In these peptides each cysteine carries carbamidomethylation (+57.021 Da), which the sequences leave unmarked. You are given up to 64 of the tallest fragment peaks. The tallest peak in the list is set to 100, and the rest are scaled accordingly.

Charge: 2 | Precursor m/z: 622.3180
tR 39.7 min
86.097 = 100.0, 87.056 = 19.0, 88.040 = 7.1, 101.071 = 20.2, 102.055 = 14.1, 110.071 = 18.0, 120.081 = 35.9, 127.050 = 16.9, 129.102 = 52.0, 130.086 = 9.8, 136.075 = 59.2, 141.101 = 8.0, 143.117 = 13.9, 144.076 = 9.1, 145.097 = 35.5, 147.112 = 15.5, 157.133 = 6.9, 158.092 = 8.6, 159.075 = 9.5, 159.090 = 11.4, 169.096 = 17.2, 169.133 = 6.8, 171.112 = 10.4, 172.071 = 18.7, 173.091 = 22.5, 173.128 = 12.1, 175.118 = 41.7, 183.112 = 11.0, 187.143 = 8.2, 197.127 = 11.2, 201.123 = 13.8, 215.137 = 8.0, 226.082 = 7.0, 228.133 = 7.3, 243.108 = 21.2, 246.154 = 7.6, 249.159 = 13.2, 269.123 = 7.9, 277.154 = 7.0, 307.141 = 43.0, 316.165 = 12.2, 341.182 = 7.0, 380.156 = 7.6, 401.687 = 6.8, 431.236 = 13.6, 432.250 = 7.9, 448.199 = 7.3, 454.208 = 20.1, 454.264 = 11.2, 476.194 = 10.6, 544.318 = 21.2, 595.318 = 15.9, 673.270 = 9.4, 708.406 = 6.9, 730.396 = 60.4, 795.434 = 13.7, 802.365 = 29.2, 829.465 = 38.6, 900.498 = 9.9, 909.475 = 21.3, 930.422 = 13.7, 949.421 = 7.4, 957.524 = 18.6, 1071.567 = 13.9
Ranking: {"VTLGAPLCPCR": "firm, 98%"}
Modifications: only the fixed ones
Theoretical neutral mass: 1242.6213 Da
Explained intensity: 22%
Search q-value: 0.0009
Source protein: ferredoxin:thioredoxin reductase (FtrB, B7FYD7)
Protein positions: 90-100
Organism: Phaeodactylum tricornutum
Stretches of unproven order: V1-T2, G4-A5, P6-P9
Ion assignments: 86.097 = imm L/I; 158.092 = y1-NH3; 173.128 = a2; 175.118 = y1; 183.112 = b2-H2O; 201.123 = b2; 401.687 = y6++; 802.365 = y6; 909.475 = b9; 930.422 = y8

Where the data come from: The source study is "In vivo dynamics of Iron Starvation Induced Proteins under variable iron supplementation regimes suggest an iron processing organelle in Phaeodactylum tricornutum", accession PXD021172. The specimen is from Phaeodactylum tricornutum. Recorded for this sample: material: cells. Digestion protease: trypsin. Spectra from Q Exactive Plus.